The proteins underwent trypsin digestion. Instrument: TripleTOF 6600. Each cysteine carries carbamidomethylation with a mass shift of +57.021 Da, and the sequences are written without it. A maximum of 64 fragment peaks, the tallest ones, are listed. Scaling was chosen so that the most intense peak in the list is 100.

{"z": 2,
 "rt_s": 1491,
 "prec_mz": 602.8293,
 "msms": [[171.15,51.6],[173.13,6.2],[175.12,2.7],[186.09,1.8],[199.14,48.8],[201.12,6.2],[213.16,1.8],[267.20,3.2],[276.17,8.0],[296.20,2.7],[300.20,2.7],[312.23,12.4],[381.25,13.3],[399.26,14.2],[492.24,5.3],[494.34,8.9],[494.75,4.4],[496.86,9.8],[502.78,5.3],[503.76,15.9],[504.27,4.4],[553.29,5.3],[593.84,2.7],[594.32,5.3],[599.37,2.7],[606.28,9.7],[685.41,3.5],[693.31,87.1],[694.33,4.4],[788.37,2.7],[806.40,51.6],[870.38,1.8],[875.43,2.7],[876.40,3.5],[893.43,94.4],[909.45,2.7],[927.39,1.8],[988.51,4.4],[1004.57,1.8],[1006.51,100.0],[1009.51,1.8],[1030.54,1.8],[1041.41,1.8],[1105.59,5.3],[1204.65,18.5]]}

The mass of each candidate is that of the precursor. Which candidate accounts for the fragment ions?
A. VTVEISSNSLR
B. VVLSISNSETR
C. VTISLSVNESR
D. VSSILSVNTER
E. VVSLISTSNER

VVLSISNSETR, candidate B. For the b and y ions, the match counts are 6 for A, 16 for B, 6 for C, 4 for D and 12 for E.

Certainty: 99%
Ion assignments: a2 at 171.15; int(LS-CO) at 173.13; y1 at 175.12; b2 at 199.14; int(LS) at 201.12; int(VL) at 213.16; y2 at 276.17; b3 at 312.23; b4-H2O at 381.25; b4 at 399.26; y4 at 492.24; b5-H2O at 494.34; y9-H2O^2+ at 494.75; y9^2+ at 503.76; y10^2+ at 553.29; prec-NH3^2+ at 594.32; b6 at 599.37; y5 at 606.28; y6 at 693.31; y7-H2O at 788.37; y7 at 806.40; y8-H2O at 875.43; y8-NH3 at 876.40; y8 at 893.43; y9-H2O at 988.51; y9 at 1006.51; b10 at 1030.54; y10 at 1105.59; prec at 1204.65